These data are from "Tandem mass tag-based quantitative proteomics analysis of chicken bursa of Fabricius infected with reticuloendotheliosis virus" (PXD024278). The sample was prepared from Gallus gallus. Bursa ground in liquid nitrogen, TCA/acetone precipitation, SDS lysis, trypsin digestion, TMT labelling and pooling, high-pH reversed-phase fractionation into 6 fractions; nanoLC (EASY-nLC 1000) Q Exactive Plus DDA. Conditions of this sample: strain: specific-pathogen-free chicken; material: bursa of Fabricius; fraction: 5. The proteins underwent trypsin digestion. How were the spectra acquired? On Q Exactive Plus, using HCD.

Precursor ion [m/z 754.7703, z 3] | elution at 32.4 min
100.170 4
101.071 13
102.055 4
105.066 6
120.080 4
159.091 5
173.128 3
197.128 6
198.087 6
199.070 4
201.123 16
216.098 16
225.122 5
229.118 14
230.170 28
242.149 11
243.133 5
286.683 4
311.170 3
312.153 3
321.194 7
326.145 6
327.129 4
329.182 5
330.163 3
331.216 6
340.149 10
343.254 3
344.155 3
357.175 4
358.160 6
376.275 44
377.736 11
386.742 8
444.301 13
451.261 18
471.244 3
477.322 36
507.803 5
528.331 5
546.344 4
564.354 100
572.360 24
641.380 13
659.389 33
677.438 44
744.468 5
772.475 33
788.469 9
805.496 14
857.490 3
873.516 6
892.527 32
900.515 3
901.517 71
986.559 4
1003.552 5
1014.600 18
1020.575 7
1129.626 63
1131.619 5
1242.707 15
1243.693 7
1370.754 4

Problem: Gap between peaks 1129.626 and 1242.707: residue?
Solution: Here the gap is 113.081, a match for leucine or isoleucine (L/I) with its residue mass of 113.084.

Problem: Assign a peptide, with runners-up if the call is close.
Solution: [TMT6plex]-TIQSLEIDLQSQLSTK[TMT6plex]
ID confidence: 99%

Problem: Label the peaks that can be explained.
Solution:
376.28 y1
477.32 y2
564.35 y3
677.44 y4
805.50 y5
892.53 y6
331.22 b1
444.30 b2
572.36 b3
659.39 b4
772.48 b5
901.52 b6
1014.60 b7
1129.63 b8
1242.71 b9
546.34 y3-H2O
788.47 y5-NH3
1003.55 y7-NH3
641.38 b4-H2O
873.52 a6
173.13 int(SL-CO)
198.09 int(QS-H2O)
201.12 int(SL)
216.10 int(QS)
225.12 int(LE-H2O)
229.12 int(ID)
242.15 int(IQ)
243.13 int(LE)
311.17 int(IQS-H2O)
312.15 int(SLE-H2O)
326.15 int(QSQ-H2O)
329.18 int(IQS)
330.16 int(SLE)
340.15 int(EID-H2O)
344.16 int(QSQ)
357.18 int(DLQ)
358.16 int(EID)
471.24 int(LEID)
101.07 immonium Q
102.06 immonium E
230.17 cleaved tag

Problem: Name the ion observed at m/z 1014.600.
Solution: The peak at m/z 1014.600 comes from b7, that is, the first 7 residues (TIQSLEI), charge 1+.

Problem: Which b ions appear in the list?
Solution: b1, b2, b3, b4, b5, b6, b7, b8 and b9.

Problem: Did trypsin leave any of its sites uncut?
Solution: None present.